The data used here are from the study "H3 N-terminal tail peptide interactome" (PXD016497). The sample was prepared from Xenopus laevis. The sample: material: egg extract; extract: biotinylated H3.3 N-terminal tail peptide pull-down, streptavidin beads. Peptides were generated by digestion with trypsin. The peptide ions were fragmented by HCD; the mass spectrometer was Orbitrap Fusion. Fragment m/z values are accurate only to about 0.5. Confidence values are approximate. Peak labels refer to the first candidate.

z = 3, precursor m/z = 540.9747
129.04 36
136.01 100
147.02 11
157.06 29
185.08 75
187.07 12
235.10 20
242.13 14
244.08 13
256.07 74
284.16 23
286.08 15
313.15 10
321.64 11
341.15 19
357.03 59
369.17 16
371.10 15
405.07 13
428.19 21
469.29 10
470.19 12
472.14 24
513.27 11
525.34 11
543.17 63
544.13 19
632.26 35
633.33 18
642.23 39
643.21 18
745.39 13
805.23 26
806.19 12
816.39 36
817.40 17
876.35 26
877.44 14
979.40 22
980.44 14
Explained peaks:
- immonium Y, 136.01
- y5, 543.17
- y6, 642.23
- b7, 816.39
- y1-H2O, 129.04
- b5, 632.26
- y7, 805.23
- y8, 876.35
- y4, 472.14
- y2, 284.16
- b8, 979.40
- b4 2+, 235.10
- b3, 341.15
- y5 isotope, 544.13
- b5 isotope, 633.33
- y6 isotope, 643.21
- b7 isotope, 817.40
- y3, 371.10
- b8 isotope, 980.44
- y8 isotope, 877.44
- b6, 745.39
- y7 isotope, 806.19
- y6 2+, 321.64
- y1, 147.02
- b4, 469.29
- a3, 313.15
Candidates, best first:
#1 KVIQYLAYVATSHK: confident
Modifications: none | Matched intensity: 63% | Cleavages seen: 11 of 13 | Observed mass: 1619.902 Da | Residues whose order the peaks leave open: K1-I3